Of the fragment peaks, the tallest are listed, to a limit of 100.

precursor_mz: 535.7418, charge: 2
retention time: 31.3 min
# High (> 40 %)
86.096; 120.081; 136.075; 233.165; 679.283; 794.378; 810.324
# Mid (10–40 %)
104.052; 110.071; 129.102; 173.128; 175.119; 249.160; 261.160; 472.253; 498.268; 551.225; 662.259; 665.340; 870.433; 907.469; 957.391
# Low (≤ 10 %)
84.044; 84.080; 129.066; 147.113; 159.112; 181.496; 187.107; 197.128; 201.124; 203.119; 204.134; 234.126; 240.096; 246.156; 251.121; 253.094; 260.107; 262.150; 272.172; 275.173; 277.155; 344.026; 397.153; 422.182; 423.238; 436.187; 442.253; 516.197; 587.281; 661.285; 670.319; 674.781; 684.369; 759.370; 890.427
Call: LFMQEC[+57.0215]SR
Confidence: near certain
Formula: C44H71N13O14S2
Error: +0.5 ppm
Matched intensity: 52%
Bond coverage: 7 of 7
Source protein: Histone lysine methyltransferase, SET, putative (TGME49_292170, S8F0I2)
Position in protein: 1061-1068
Order not fixed by the main ion series: none
Matched peaks: 84.044 is imm. E-H2O | 86.096 is imm. L/I | 104.052 is imm. M | 120.081 is imm. F | 175.119 is y(1) | 233.165 is a(2) | 260.107 is MQ internal | 261.160 is b(2) | 262.150 is y(2) | 397.153 is y(6)-NH3 2+ | 422.182 is y(3) | 551.225 is y(4) | 662.259 is y(5)-NH3 | 679.283 is y(5) | 810.324 is y(6) | 957.391 is y(7)

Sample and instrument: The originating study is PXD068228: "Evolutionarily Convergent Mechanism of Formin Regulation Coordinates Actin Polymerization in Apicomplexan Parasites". Sample species: Toxoplasma gondii ME49. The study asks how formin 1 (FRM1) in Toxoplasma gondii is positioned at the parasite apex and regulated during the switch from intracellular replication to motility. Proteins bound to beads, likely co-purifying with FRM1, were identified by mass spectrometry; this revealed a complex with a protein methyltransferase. Sample conditions: strain: ME49; extract: in-gel tryptic digest. The digest was prepared with trypsin. MS used: Orbitrap Eclipse.